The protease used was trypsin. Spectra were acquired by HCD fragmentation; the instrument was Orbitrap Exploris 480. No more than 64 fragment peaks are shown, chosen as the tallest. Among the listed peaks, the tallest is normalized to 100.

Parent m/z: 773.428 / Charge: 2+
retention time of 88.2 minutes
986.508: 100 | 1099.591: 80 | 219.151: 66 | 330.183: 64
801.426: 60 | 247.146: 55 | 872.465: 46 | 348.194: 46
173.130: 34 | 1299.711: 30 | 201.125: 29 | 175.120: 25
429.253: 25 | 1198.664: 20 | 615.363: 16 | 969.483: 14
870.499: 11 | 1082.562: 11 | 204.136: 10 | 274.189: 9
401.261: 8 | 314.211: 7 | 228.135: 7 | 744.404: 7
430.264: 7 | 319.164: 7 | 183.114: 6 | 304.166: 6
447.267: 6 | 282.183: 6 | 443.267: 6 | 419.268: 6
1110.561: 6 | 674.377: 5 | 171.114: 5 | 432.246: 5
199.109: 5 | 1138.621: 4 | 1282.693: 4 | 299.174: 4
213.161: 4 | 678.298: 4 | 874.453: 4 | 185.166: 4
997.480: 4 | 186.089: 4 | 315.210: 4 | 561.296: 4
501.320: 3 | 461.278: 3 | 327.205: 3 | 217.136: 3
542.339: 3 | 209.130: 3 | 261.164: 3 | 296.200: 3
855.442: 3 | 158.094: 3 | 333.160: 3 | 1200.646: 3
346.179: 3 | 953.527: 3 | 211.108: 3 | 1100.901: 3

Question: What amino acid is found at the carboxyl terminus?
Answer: R, that is, arginine.

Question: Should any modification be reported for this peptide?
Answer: No, none.

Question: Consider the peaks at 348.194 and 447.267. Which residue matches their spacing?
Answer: The residue mass of valine (V) is 99.068, which matches the gap of 99.073.

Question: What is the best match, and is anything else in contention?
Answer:
  FVTVLNAGENNIVR, probability 0.99

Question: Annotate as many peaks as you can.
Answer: 158.09 -> y1-NH3; 173.13 -> int. VT-CO; 175.12 -> y1; 183.11 -> int. VT-H2O; 185.17 -> int. VL-CO; 186.09 -> int. NA; 201.13 -> int. VT; 213.16 -> int. VL; 219.15 -> a2; 228.14 -> int. LN; 247.15 -> b2; 274.19 -> y2; 296.20 -> int. TVL-H2O; 299.17 -> int. LNA; 314.21 -> int. TVL; 327.21 -> int. VLN; 330.18 -> b3-H2O; 348.19 -> b3; 419.27 -> a4; 429.25 -> b4-H2O; 447.27 -> b4; 501.32 -> y4; 542.34 -> b5-H2O; 615.36 -> y5; 744.40 -> y6; 801.43 -> y7; 855.44 -> y8-NH3; 872.47 -> y8; 969.48 -> y9-NH3; 986.51 -> y9; 1082.56 -> y10-NH3; 1099.59 -> y10; 1198.66 -> y11; 1282.69 -> y12-NH3; 1299.71 -> y12
Likely also present: TPFGQM[Oxidation]PVLEIDGK, 2+, precursor 774.39. Ions: 199.11 -> b2; 204.14 -> y2; 319.16 -> y3; 346.18 -> b3; 432.25 -> y4; 561.30 -> y5; 674.38 -> y6; 678.30 -> b6; 870.50 -> y8